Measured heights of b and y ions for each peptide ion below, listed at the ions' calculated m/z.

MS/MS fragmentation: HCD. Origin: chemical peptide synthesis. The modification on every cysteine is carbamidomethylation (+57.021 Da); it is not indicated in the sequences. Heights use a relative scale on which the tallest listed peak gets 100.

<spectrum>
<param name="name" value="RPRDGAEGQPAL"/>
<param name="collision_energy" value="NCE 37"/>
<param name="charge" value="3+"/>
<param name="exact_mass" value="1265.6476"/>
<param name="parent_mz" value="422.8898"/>
<mz>132.1019 203.1390 254.1611 263.1483 300.1918 327.1775 391.6988 420.2096 484.2389 525.2892 532.7653 568.2838 839.4119 967.4704</mz>
<rel>10 1 2 13 4 4 14 33 100 2 9 2 4 2</rel>
<label>"y1" "y2" "b2" "b4++" "y3" "b6++" "b7++" "b8++" "b9++" "b4" "b10++" "b11++" "b8" "b9"</label>
</spectrum>

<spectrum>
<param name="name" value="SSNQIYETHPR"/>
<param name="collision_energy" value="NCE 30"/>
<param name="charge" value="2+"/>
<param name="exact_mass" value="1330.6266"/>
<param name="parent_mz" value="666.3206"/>
<mz>175.0713 175.1190 272.1717 289.1143 409.2306 417.1729 458.2378 510.2783 522.2671 530.2569 579.2885 622.8046 639.3209 802.3842 915.4683 1043.5269 1157.5222</mz>
<rel>5 6 34 5 13 21 1 20 2 7 6 2 26 100 37 8 2</rel>
<label>"b2" "y1" "y2" "b3" "y3" "b4" "y7++" "y4" "y8++" "b5" "y9++" "y10++" "y5" "y6" "y7" "y8" "b10"</label>
</spectrum>

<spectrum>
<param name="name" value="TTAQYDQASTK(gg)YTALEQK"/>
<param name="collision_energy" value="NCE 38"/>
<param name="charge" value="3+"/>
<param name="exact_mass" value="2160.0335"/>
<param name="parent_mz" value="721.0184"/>
<mz>147.1128 203.1026 275.1714 404.2140 517.2980 588.3351 689.3828 852.4462 1094.5841 1195.6317 1282.6637 1353.7009</mz>
<rel>39 74 60 33 42 66 68 100 14 17 23 25</rel>
<label>"y1" "b2" "y2" "y3" "y4" "y5" "y6" "y7" "y8" "y9" "y10" "y11"</label>
</spectrum>